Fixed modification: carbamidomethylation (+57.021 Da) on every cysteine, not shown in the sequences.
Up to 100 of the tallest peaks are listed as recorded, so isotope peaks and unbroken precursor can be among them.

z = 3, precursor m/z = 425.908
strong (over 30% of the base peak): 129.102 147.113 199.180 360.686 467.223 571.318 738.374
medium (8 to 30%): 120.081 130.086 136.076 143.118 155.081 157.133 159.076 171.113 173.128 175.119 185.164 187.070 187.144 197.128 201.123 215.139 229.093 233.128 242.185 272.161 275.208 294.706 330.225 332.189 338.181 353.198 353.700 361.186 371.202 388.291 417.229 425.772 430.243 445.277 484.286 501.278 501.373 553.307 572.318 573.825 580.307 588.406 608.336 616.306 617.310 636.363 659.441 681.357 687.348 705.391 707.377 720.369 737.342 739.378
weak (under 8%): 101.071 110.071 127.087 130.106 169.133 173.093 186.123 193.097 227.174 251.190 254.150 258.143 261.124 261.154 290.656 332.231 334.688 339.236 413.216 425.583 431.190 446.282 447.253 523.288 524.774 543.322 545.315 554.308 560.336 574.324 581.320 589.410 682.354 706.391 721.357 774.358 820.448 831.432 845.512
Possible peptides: {"VRDLSPYIGQK": "99%"}
Mods: none
Formula: C57H94N16O17
Monoisotopic mass: 1274.6983 Da
Matched intensity: 36%
Backbone bonds with an ion: 8 of 10
Precursor neutral mass: 1274.702 Da
Residues whose order the peaks leave open: V1-D3
Assigned peaks: 147.113 -> y1 | 332.189 -> y3 | 445.277 -> y4 | 608.336 -> y5 | 705.391 -> y6 | 353.198 -> y6++ | 371.202 -> b3 | 484.286 -> b4 | 571.318 -> b5 | 334.688 -> b6++ | 831.432 -> b7 | 501.278 -> b9++ | 129.102 -> y1-H2O | 130.086 -> y1-NH3 | 258.143 -> y2-NH3 | 580.307 -> y10-NH3++ | 120.081 -> b2-NH3++ | 553.307 -> b5-H2O | 543.322 -> a5 | 101.071 -> imm(Q) | 136.076 -> imm(Y) | 130.106 -> y1-H2O 13C | 353.700 -> y6++ 13C | 446.282 -> y4 13C | 554.308 -> b5-H2O 13C | 572.318 -> b5 13C | 706.391 -> y6 13C
Probable second peptide in the scan: KGPFADASLLKK [z=3] - 186.123 -> b2 | 275.208 -> y2 | 388.291 -> y3 | 430.243 -> b4 | 501.373 -> y4 | 588.406 -> y5 | 616.306 -> b6 | 659.441 -> y6 | 687.348 -> b7 | 845.512 -> y8

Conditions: Digestion of the proteins employed trypsin.